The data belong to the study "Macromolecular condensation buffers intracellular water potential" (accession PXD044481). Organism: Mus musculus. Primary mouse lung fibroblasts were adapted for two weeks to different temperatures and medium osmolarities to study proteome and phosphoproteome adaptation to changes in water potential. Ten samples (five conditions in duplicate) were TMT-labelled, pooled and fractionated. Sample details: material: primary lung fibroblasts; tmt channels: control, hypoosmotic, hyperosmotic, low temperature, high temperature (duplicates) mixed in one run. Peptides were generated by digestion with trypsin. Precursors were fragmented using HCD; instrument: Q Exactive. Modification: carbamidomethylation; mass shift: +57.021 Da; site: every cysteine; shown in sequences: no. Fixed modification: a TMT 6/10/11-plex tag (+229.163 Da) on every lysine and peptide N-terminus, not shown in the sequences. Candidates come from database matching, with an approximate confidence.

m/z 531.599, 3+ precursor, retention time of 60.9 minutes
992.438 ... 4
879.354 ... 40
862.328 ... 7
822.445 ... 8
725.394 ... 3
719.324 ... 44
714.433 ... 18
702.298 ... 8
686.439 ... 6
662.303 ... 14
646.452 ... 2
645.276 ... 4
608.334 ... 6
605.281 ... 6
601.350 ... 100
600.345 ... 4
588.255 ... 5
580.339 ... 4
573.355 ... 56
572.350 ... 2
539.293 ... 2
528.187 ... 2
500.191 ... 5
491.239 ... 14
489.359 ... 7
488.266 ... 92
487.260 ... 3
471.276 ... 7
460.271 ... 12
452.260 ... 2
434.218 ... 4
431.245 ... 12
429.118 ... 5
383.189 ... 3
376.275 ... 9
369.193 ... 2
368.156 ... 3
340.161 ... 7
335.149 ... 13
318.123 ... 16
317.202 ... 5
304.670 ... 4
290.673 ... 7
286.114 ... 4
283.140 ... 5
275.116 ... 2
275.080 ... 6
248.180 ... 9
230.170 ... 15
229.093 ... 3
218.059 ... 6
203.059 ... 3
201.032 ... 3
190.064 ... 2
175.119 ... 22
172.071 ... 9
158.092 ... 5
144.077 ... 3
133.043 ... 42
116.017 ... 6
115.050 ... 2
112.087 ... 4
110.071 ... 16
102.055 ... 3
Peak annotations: 601.350 is b4, 488.266 is b3, 573.355 is a4, 719.324 is y7, 133.043 is immonium C(cam), 879.354 is y8, 175.119 is y1, 714.433 is b5, 318.123 is y2-NH3, 230.170 is intact tag, 491.239 is y4, 662.303 is y6, 335.149 is y2, 431.245 is b2, 460.271 is a3, 172.071 is internal NG, 702.298 is y7-NH3, 862.328 is y8-NH3, 605.281 is y5, 686.439 is a5, 218.059 is internal CG, 275.080 is internal CGG, 158.092 is y1-NH3, 317.202 is b1, 588.255 is y5-NH3, 434.218 is y3, 112.087 is immonium R-NH3, 992.438 is y9, 286.114 is internal GGNG, 645.276 is y6-NH3, 144.077 is internal NG-CO, 229.093 is internal GGN, 115.050 is internal GG, 190.064 is internal CG-CO
Peptide: SNGLICGGNGVCR (0.99)
Modified residues: only the fixed ones; Elemental formula: C60[13C]4H110N21[15N]O21S2; Protein: Integrin beta-1 (Itgb1, P09055); Protein's organism: Mus musculus; Measured neutral mass: 1591.775 Da